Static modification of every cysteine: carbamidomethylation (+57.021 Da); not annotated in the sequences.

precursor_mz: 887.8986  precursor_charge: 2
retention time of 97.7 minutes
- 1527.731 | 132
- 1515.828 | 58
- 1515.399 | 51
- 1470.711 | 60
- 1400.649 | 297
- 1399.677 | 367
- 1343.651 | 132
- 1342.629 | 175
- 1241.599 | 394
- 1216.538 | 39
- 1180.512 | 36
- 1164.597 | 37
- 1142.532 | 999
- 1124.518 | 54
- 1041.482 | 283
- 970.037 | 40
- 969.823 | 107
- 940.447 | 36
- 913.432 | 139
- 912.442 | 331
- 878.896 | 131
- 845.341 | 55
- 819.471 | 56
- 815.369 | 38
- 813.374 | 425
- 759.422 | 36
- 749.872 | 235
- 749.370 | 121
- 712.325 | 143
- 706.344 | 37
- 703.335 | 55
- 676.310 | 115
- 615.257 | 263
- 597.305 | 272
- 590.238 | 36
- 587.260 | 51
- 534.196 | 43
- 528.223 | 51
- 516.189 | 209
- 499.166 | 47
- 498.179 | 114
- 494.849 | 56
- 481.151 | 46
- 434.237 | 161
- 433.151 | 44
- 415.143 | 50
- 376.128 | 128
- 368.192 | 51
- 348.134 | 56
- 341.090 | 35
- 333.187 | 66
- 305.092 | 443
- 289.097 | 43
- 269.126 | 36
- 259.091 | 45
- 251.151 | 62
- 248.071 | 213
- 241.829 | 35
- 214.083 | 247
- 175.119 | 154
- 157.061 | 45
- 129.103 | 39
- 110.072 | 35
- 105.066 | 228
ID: SCGAGTVTEVTDYTTGR
Conf.: 0.99
Competing matches: none
Elemental formula: C71H115N21O30S | Monoisotopic mass: 1773.7839 Da | Error: -0.7 ppm | Explained intensity: 64% | Protein: Long-chain-fatty-acid--CoA ligase 4 (ACSL4, O60488) | Position in protein: 471-487 | Observed mass: 1773.783 Da
Ions assigned:
175.12: y1
248.07: b2
289.10: CGA internal
305.09: b3
333.19: y3
348.13: a4
376.13: b4
415.14: b5-H2O
433.15: b5
434.24: y4
516.19: b6-H2O
534.20: b6
597.31: y5
615.26: b7-H2O
712.33: y6
813.37: y7
845.34: b9-H2O
878.90: parent-H2O++
912.44: y8
1041.48: y9
1124.52: y10-H2O
1142.53: y10
1241.60: y11
1399.68: y13
1470.71: y14
1527.73: y15

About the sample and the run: Taxon: Homo sapiens. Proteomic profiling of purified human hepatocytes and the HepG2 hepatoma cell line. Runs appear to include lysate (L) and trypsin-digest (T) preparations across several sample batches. Fragmentation: HCD.